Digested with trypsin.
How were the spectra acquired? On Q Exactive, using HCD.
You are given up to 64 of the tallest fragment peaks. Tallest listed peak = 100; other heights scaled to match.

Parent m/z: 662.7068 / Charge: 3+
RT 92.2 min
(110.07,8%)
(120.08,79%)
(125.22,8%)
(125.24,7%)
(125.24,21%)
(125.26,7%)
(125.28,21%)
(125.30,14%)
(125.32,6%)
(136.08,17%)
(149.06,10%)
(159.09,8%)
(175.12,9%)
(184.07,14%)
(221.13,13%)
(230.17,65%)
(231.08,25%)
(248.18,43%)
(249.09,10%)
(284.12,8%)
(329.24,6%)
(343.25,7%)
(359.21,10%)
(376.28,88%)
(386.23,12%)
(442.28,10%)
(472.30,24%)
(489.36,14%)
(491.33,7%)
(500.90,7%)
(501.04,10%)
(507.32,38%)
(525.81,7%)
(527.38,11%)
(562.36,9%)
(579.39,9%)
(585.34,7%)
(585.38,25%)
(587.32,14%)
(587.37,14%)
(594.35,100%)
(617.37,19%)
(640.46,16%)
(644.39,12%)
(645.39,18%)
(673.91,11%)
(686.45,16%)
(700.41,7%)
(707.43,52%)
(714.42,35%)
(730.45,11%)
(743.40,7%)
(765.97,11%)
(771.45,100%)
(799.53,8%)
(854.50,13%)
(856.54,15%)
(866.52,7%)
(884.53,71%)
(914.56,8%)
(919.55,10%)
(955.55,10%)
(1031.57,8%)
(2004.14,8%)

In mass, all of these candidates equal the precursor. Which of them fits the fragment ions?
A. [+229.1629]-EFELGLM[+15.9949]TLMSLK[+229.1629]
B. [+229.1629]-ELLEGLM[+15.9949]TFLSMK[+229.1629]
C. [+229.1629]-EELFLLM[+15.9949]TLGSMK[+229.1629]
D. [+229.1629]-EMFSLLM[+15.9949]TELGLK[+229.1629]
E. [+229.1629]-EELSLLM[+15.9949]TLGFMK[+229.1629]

B
The matched b and y ions number 4 for A, 13 for B, 4 for C, 3 for D and 4 for E.

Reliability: confident
Identified fragments: 594.35: y3 | 771.45: b5 | 376.28: y1 | 120.08: Imm-F | 884.53: b6 | 230.17: cleaved tag | 707.43: y4 | 507.32: y2 | 714.42: b4 | 585.38: b3 | 231.08: int. M[+15.9949]T-18 | 472.30: b2 | 856.54: a6 | 854.50: y5 | 955.55: y6 | 249.09: int. M[+15.9949]T | 359.21: b1 | 1031.57: b7 | 866.52: b6-18